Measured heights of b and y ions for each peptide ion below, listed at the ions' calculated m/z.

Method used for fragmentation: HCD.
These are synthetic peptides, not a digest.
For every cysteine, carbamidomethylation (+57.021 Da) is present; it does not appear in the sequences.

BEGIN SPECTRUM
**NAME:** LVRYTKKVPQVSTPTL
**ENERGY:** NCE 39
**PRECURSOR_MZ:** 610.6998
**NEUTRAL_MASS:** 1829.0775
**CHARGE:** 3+
- 132.102 | 100 y1
- 213.160 | 11 b2
- 233.150 | 37 y2
- 330.202 | 46 y3
- 369.261 | 24 b3
- 445.285 | 15 b7^2+
- 494.819 | 46 b8^2+
- 532.324 | 7 b4
- 543.345 | 11 b9^2+
- 599.364 | 9 y11^2+
- 607.374 | 30 b10^2+
- 633.372 | 20 b5
- 656.909 | 24 b11^2+
- 700.425 | 7 b12^2+
- 750.948 | 24 b13^2+
- 761.467 | 43 b6
- 889.562 | 43 b7
- 988.630 | 37 b8
- 1085.683 | 4 b9
- 1213.742 | 4 b10
END SPECTRUM

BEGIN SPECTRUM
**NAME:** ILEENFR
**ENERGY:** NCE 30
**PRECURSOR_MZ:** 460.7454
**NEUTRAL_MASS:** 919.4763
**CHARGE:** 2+
- 175.119 | 5 y1
- 227.175 | 14 b2
- 322.187 | 2 y2
- 404.203 | 2 y6^2+
- 436.230 | 7 y3
- 565.273 | 20 y4
- 694.315 | 100 y5
- 807.400 | 43 y6
END SPECTRUM

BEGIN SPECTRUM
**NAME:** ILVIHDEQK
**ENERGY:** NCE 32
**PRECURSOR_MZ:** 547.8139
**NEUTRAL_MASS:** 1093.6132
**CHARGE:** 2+
- 147.113 | 11 y1
- 227.175 | 100 b2
- 275.171 | 10 y2
- 326.244 | 30 b3
- 328.654 | 21 y5^2+
- 385.196 | 20 y6^2+
- 404.214 | 8 y3
- 434.730 | 38 y7^2+
- 439.328 | 2 b4
- 491.272 | 36 y8^2+
- 519.241 | 26 y4
- 576.387 | 3 b5
- 656.300 | 72 y5
- 691.414 | 4 b6
- 769.384 | 67 y6
- 820.456 | 6 b7
- 868.452 | 87 y7
- 948.515 | 3 b8
- 981.536 | 16 y8
END SPECTRUM

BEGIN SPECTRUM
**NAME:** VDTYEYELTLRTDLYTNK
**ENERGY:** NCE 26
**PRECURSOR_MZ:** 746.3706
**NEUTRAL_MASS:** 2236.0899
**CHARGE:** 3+
- 147.113 | 9 y1
- 215.103 | 30 b2
- 261.156 | 6 y2
- 263.137 | 2 y4^2+
- 316.150 | 16 b3
- 362.203 | 7 y3
- 505.767 | 3 y8^2+
- 525.267 | 3 y4
- 562.309 | 3 y9^2+
- 608.256 | 3 b5
- 612.833 | 6 y10^2+
- 638.351 | 8 y5
- 669.375 | 10 y11^2+
- 733.896 | 19 y12^2+
- 753.378 | 2 y6
- 815.428 | 75 y13^2+
- 854.425 | 3 y7
- 879.949 | 100 y14^2+
- 961.481 | 61 y15^2+
- 1010.527 | 2 y8
- 1012.005 | 89 y16^2+
- 1069.518 | 61 y17^2+
- 1224.658 | 1 y10
- 1337.742 | 2 y11
END SPECTRUM

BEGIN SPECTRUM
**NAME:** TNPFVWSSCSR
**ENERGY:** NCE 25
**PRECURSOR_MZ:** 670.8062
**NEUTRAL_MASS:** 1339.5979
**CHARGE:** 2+
- 216.098 | 17 b2
- 313.151 | 3 b3
- 422.182 | 2 y3
- 460.219 | 8 b4
- 509.214 | 7 y4
- 559.287 | 8 b5
- 563.261 | 100 y9^2+
- 596.246 | 19 y5
- 620.282 | 2 y10^2+
- 745.367 | 2 b6
- 782.325 | 52 y6
- 881.393 | 23 y7
- 1028.462 | 6 y8
- 1125.515 | 28 y9
END SPECTRUM